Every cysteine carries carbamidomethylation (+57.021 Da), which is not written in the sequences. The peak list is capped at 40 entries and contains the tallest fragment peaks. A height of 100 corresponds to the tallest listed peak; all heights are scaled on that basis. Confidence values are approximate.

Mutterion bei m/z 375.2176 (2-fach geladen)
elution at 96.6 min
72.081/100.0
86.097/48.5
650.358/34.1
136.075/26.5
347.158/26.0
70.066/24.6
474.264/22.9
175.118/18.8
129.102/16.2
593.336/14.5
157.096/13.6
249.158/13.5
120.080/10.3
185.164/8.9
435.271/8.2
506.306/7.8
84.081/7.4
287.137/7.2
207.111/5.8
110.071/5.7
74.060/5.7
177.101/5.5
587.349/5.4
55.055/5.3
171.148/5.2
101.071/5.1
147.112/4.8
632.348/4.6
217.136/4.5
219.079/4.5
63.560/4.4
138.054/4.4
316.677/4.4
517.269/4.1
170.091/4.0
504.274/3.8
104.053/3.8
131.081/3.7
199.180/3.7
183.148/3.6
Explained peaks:
m/z 175.12: y1 +R
m/z 435.27: y3 +FL
m/z 506.31: y4 +A
m/z 593.34: y5 +S
m/z 650.36: y6 +G
m/z 157.10: b2 +VG
m/z 632.35: y6-18
m/z 316.68: y6-18^2
m/z 129.10: a2
m/z 72.08: immonium V
m/z 86.10: immonium L/I
m/z 120.08: immonium F
ID: VGSAFLR 98%
Monoisotopic mass: 748.4232 Da
Mass error: -3.4 ppm
Explained intensity: 55%
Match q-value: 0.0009
Measured neutral mass: 748.421 Da
Stretches of unproven order: F5-L6

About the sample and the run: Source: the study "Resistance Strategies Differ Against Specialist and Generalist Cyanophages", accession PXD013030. Experimental condition: organism: Synechococcus; treatment: cyanophage infection. Proteins were digested with trypsin. Spectra were recorded on Q Exactive using HCD fragmentation.